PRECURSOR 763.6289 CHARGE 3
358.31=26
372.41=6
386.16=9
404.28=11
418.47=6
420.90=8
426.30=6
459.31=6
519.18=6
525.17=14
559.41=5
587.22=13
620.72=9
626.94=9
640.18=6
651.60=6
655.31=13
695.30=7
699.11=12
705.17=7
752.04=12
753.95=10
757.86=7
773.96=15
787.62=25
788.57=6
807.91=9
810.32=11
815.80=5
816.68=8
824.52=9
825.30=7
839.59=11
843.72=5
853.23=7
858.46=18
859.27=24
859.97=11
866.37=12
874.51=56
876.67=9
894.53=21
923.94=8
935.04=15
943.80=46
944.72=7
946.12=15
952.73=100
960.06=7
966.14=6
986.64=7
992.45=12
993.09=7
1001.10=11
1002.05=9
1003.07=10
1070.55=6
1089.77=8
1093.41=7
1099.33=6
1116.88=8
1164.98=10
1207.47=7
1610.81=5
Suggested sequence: DGNVGVSDKEGDEEDTS(ph)ADGGR
Estimated confidence: 80%
Other candidates: DGNVGVSDKEGDEEDT(ph)SADGGR - 20%
Positional isomers that this scan does not fully resolve.
Observed mass: 2287.865 Da
Peaks accounted for (best match): 404.28 y4, 372.41 y7^2, 858.46 y8, 874.51 y16^2, 923.94 y17^2, 952.73 y18^2, 386.16 b4, 587.22 b12^2, 824.52 b16^2, 943.80 b18^2, 1001.10 b19^2, 426.30 b5-17, 525.17 b6-17, 859.27 b17-98^2, 894.53 b18-98^2, 358.31 a4, 757.86 precursor-18^3

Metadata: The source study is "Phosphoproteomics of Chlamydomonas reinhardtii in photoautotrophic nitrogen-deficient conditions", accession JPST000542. Sample conditions: organism: Chlamydomonas reinhardtii; material: cells; genotype: wild type; medium: photoautotrophic, nitrogen-deficient, air with 5% CO2. The digestion used trypsin. What were the spectra measured on? LTQ Orbitrap. Fragment masses are of low resolution, good to about 0.5 m/z.